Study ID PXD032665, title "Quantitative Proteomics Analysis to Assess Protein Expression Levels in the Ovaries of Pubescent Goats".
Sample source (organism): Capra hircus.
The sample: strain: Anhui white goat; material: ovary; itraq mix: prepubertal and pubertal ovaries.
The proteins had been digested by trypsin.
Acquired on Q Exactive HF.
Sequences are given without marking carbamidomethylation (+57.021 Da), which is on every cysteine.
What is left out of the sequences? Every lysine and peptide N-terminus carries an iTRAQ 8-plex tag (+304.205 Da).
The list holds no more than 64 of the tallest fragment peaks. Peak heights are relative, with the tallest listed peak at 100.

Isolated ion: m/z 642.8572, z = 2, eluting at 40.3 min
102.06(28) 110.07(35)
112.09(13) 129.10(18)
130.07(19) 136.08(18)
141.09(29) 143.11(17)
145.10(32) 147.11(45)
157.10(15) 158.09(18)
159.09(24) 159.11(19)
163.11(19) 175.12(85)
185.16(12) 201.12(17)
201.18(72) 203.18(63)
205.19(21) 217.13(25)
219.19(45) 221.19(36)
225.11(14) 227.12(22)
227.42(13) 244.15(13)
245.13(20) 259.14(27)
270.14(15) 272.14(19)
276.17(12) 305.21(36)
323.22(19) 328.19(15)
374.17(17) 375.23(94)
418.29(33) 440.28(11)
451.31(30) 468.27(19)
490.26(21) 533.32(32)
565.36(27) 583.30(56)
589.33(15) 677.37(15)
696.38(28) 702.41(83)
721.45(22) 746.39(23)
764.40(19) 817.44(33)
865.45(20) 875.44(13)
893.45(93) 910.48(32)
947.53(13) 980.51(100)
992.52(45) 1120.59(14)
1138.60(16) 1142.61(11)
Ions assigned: 112.09 immonium R-NH3, 136.08 immonium Y, 158.09 y1-NH3, 175.12 y1, 259.14 y2-NH3, 276.17 y2, 328.19 internal DLV, 375.23 y3, 440.28 a1, 468.27 b1, 490.26 y4, 583.30 b2, 589.33 y5, 696.38 b3, 702.41 y6, 817.44 y7, 910.48 b5
Candidates, best first:
1. YDLVDVTR - confident
Mods: only the fixed ones | Calculated mass: 1283.7028 Da | Precursor mass error: -2.3 ppm | Intensity explained: 31% | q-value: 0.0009 | Observed mass: 1283.700 Da